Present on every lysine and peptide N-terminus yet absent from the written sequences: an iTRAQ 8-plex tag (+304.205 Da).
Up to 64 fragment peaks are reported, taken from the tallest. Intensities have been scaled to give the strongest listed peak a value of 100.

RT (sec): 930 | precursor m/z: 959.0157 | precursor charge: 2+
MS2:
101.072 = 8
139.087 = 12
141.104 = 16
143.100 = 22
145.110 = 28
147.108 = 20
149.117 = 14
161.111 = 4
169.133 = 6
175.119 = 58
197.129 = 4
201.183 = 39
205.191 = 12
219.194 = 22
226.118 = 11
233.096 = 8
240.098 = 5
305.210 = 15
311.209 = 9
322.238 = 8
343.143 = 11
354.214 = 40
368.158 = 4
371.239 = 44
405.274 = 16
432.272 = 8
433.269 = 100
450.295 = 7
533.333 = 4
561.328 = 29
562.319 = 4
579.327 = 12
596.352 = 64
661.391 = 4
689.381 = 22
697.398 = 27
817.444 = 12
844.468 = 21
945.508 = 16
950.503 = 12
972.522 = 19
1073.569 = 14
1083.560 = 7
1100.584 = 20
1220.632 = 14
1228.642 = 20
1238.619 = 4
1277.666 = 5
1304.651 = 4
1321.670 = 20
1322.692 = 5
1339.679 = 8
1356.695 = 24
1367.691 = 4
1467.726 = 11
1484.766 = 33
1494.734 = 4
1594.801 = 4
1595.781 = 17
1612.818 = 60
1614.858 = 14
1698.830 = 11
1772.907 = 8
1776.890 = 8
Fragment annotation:
ion	m/z
y1	175.119
y3	371.239
y5	596.352
y6	697.398
y7	844.468
y8	972.522
y9	1100.584
y10	1228.642
y11	1356.695
y12	1484.766
b1	433.269
b2	561.328
b3	689.381
b4	817.444
b5	945.508
b6	1073.569
b7	1220.632
b8	1321.670
y3-17	354.214
y5-17	579.327
y9-17	1083.560
y11-17	1339.679
y12-17	1467.726
b8-17	1304.651
a1	405.274
a2	533.333
a3	661.391
p-17^2+	950.503
internal PV-28	169.133
internal PV	197.129
internal PQ	226.118
imm Q	101.072
intact tag	305.210
Best match: QQQQQQFTPQPVR
Confidence in the match: 99%
Alternatives: none close
Modified residues: only the fixed ones
Elemental formula: C76[13C]7H133N26[15N]O25
Precursor mass error: -0.1 ppm
Intensity explained: 65%
Cleavages seen: 10 of 12
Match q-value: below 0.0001
Protein's organism: Acanthochromis polyacanthus
Observed mass: 1916.017 Da

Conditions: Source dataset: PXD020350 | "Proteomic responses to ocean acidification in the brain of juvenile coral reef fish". The origin of the sample is Acanthochromis polyacanthus. Sample conditions: material: whole brain; time: juvenile, 5 weeks old; extract: protein, tryptic peptides, SCX fractionated; mixed channels: control and elevated CO2 (short-term, long-term, inter-generational) for sensitive and tolerant parental phenotypes. Digestion protease: trypsin. The spectra were recorded on Q Exactive HF.